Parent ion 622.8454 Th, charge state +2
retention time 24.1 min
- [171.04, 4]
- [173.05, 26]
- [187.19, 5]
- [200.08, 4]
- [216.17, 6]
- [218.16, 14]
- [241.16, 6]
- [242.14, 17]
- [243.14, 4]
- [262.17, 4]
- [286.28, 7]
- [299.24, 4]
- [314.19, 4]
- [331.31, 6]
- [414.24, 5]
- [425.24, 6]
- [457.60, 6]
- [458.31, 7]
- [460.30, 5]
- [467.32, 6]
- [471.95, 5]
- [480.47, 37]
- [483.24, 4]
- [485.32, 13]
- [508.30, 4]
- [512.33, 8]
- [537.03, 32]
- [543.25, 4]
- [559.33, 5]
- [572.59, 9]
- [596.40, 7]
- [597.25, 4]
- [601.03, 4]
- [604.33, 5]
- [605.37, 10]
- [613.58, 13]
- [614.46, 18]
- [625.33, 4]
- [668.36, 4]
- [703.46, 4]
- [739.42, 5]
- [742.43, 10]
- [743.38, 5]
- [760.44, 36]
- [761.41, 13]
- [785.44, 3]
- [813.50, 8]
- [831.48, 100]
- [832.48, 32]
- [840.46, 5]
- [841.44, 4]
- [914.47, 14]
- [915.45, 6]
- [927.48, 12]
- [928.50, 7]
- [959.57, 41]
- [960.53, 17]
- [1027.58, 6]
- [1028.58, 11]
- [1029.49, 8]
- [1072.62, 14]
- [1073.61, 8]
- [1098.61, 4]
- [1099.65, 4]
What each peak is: b2 at 173.05; y2-H2O at 200.08; y2 at 218.16; b3 at 286.28; y3-NH3 at 314.19; y3 at 331.31; b4 at 414.24; y4 at 460.30; b5-H2O at 467.32; y9^2 at 480.47; b5 at 485.32; y10^2 at 537.03; y11^2 at 572.59; y6 at 703.46; y7-H2O at 742.43; y7 at 760.44; y7 isotope at 761.41; b8 at 785.44; y8-H2O at 813.50; y8 at 831.48; y8 isotope at 832.48; b9 at 914.47; b9 isotope at 915.45; y9 at 959.57; y9 isotope at 960.53; b10 at 1027.58; y10 at 1072.62; y10 isotope at 1073.61; b11 at 1098.61; b11 isotope at 1099.65
Sequence: TALKAGNEELAK
Posterior probability: 99%
Not ruled out: none found
Modified residues: none | Calculated monoisotopic mass: 1243.6772 Da | Error: -0.8 ppm | Backbone bonds with an ion: 10 of 11 | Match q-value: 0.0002

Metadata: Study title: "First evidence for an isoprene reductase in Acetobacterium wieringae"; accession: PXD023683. Sample conditions: organism: enrichment culture (Acetobacterium wieringae and Comamonas sp.); material: cells; medium: H2/bicarbonate minimal medium; treatment: no isoprene; time: 10 days. The sample was digested using trypsin. Measured on Orbitrap Fusion Lumos (HCD). The fragment scans are low resolution (about ±0.5 m/z).